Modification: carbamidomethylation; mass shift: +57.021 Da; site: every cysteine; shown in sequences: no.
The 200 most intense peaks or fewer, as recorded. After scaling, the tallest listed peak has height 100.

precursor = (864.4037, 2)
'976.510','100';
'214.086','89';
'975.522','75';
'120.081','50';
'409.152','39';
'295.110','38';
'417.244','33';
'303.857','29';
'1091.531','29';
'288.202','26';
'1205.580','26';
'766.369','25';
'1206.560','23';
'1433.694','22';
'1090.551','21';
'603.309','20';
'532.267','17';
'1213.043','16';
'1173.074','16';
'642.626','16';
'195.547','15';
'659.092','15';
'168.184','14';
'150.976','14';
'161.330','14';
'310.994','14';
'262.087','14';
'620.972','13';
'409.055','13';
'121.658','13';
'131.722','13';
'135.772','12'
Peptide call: FM(+15.99)NLDDPLYAN(+0.98)ELR (secure)
Molecular formula: C76H114N18O26S
Monoisotopic mass: 1726.7872 Da
Precursor error: +3.2 ppm
Backbone bonds with an ion: 10 of 13
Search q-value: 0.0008
Source protein: Putative subtilase family protein (NCAV_0189, A0A2K5AP55)
Organism: Candidatus Nitrosocaldus
Measured neutral mass: 1726.793 Da
Stretches of unproven order: F1-M2, P7-L8, L13-R14
Fragment ions: 288.202 y2; 417.244 y3; 532.267 y4; 603.309 y5; 766.369 y6; 976.510 y8; 1091.531 y9; 1206.560 y10; 1433.694 y12; 295.110 b2; 409.152 b3; 262.087 int. M(+15.99)N; 120.081 immonium F

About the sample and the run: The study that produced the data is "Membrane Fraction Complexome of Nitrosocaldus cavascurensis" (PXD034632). Species sampled: Candidatus Nitrosocaldus cavascurensis. Sample details: material: cell membrane fraction; medium: freshwater medium with 1 mM ammonium chloride and 1 mM pyruvate; setting: bioreactor batch culture at 68 °C, pH 7.0; extract: n-dodecyl-beta-D-maltoside solubilized membrane proteins, blue-native PAGE gel bands. Digestion was done with trypsin. Recorded on Q Exactive HF. Note that fragments of known charge are reported as if singly charged.